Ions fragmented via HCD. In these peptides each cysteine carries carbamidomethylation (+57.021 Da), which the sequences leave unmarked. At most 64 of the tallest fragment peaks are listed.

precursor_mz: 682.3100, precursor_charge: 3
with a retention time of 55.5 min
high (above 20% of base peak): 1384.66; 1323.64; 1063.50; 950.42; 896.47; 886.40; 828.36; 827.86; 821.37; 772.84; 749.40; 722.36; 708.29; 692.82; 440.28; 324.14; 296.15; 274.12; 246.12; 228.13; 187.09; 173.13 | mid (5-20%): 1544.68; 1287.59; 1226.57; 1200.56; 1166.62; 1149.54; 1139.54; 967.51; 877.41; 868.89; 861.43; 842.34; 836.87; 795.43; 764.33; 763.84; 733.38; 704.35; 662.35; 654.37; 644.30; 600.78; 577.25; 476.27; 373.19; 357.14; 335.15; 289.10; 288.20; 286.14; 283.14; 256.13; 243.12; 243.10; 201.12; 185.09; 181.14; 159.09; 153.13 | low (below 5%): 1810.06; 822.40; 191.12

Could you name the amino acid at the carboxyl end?
That is arginine (R).

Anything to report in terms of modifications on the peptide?
No reportable modification.

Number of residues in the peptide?
Its length is 16 residues.

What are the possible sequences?
- SWVQCPSHLELMNQCR, probability 99%

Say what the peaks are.
159.09 Imm-W | 185.09 internal-PS | 228.13 internal-VQ | 246.12 a2 | 274.12 b2 | 289.10 internal-QC | 335.15 y2 | 373.19 b3 | 577.25 y4 | 600.78 y9++ | 644.30 y10++ | 692.82 y11++ | 708.29 y5 | 763.84 y12-H2O++ | 764.33 y12-NH3++ | 772.84 y12++ | 821.37 y6 | 827.86 y13-H2O++ | 828.36 y13-NH3++ | 836.87 y13++ | 877.41 y14-H2O++ | 886.40 y14++ | 950.42 y7 | 1063.50 y8 | 1200.56 y9 | 1287.59 y10 | 1384.66 y11 | 1544.68 y12

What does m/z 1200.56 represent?
The ion y9 accounts for m/z 1200.56: the last 9 residues (HLELMNQCR), charge 1+.

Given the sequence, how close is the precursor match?
By calculation the m/z is 682.3099, which means an error of +0.2 ppm.